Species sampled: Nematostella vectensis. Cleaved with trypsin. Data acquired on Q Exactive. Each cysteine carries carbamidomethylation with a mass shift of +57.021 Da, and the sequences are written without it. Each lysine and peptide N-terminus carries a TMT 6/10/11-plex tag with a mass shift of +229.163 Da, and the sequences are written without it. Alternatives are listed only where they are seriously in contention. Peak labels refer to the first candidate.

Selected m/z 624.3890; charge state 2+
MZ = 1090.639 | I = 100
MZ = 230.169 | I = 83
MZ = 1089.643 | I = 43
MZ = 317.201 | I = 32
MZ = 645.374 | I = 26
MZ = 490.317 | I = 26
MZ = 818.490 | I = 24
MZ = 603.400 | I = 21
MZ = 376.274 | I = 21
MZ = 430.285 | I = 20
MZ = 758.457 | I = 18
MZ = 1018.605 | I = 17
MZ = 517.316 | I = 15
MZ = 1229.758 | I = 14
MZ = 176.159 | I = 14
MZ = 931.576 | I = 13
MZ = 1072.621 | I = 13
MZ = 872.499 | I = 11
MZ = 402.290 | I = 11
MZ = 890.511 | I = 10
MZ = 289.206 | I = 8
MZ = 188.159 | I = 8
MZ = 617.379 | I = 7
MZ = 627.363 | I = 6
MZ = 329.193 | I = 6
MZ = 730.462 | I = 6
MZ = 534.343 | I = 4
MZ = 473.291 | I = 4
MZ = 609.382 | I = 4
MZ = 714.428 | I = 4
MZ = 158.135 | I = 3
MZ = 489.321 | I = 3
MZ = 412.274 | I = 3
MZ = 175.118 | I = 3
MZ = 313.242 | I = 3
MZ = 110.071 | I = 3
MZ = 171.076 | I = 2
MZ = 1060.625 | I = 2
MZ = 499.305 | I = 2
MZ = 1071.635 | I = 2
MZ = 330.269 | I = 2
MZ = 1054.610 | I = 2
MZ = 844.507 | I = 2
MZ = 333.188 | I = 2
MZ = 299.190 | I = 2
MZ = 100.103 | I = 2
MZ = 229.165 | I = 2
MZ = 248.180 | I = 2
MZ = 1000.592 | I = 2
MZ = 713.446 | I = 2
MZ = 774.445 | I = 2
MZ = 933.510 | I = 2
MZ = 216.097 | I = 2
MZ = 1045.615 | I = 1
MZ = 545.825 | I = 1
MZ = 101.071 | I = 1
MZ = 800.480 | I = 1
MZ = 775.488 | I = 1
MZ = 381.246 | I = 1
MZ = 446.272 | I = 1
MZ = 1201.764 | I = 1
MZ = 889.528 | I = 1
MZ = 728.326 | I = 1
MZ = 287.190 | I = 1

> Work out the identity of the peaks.
101.071	imm Q
216.097	SQ internal
230.169	cleaved tag
289.206	a1
317.201	b1
376.274	y1
402.290	a2
412.274	b2-H2O
430.285	b2
473.291	y2-NH3
489.321	a3
490.317	y2
499.305	b3-H2O
517.316	b3
603.400	y3
617.379	a4
627.363	b4-H2O
645.374	b4
713.446	y4-H2O
714.428	y4-NH3
730.462	a5
758.457	b5
800.480	y5-H2O
818.490	y5
844.507	a6
872.499	b6
931.576	y6

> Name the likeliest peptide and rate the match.
SLSQLNK
How sure: firm, 99%

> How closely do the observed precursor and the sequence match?
Calculation gives m/z 624.3898, hence an error of -1.3 ppm.

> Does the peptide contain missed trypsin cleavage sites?
No site was missed.

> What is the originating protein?
RCC1-like domain-containing protein (NEMVEDRAFT_v1g237483, A7SSP6), residues 300 to 306.

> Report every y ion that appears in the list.
y1, y2, y3, y5 and y6.